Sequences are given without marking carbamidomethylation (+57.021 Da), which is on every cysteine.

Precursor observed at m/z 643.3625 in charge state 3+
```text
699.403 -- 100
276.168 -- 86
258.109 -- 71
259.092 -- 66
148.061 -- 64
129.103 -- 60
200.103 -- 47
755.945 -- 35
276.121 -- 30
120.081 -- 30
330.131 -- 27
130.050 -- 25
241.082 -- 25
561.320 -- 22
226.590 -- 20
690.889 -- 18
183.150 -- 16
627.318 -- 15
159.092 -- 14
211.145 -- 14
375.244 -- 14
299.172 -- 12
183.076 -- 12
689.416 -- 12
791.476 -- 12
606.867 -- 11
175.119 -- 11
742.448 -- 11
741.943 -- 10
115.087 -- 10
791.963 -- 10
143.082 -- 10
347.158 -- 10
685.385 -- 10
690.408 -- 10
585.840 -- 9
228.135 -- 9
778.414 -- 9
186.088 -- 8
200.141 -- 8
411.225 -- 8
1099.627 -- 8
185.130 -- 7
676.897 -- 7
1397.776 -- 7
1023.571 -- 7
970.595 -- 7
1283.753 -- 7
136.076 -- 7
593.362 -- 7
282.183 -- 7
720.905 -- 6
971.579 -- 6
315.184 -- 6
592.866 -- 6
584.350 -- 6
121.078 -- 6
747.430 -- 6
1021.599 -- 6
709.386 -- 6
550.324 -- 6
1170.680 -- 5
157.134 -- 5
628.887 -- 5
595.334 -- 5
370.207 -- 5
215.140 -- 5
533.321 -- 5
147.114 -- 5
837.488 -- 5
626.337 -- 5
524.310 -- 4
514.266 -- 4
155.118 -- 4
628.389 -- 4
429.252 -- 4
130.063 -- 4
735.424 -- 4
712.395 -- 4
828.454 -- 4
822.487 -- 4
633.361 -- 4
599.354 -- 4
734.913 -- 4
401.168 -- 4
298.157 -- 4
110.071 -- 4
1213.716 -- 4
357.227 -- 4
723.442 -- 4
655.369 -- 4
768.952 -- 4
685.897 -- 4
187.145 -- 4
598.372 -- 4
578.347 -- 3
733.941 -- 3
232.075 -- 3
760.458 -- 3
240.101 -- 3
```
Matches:
1) KFVWKPLAEIANLAAQE (secure)
Mods: none | Theoretical neutral mass: 1927.0567 Da | Mass error: +4.6 ppm | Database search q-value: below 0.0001 | Source protein: NAD(P)H-quinone oxidoreductase subunit N, chloroplastic (ndhN, Q9LVM2) | Location: 193-209 | Taxon: Arabidopsis thaliana | Measured neutral mass: 1927.066 Da
Peaks accounted for:
b12++ 699.403
b2 276.168
y2-H2O 258.109
y2-NH3 259.092
y1 148.061
int(AQ) 200.103
b13++ 755.945
y2 276.121
imm(F) 120.081
y3-NH3 330.131
y1-H2O 130.050
b4 561.320
b12-NH3++ 690.889
int(PL-CO) 183.150
y6-H2O 627.318
imm(W) 159.092
int(PL) 211.145
b3 375.244
int(IAN) 299.172
b5 689.416
b14++ 791.476
b10++ 606.867
int(AA-CO) 115.087
int(AA) 143.082
y3 347.158
b12-H2O++ 690.408
int(NL) 228.135
int(AN) 186.088
int(NL-CO) 200.141
int(PLAE) 411.225
b9 1099.627
int(LA) 185.130
b12 1397.776
b8 970.595
b11 1283.753
int(PLA) 282.183
int(WK) 315.184
b13-NH3++ 747.430
b9++ 550.324
int(LA-CO) 157.134
int(ANLA) 370.207
a4 533.321
int(PLAEI) 524.310
y4-NH3 401.168
b3-H2O 357.227

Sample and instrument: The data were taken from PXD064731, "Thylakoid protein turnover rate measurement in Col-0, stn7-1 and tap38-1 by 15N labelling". Sample from Arabidopsis thaliana. The study asks how state transitions affect thylakoid protein turnover in Arabidopsis. In vivo 15N labelling was used to measure turnover rates in wild type Col-0 and in stn7-1 and tap38-1 knockout mutants, which are locked in State I and State II respectively. Only two wild-type runs, at labelling time points T0 and T1, are present here. Experimental condition: strain: Col-0; genotype: wild type; treatment: 15N metabolic labelling. Proteins were subjected to digestion with trypsin. Instrument: Orbitrap Exploris 240 (fragmentation by HCD).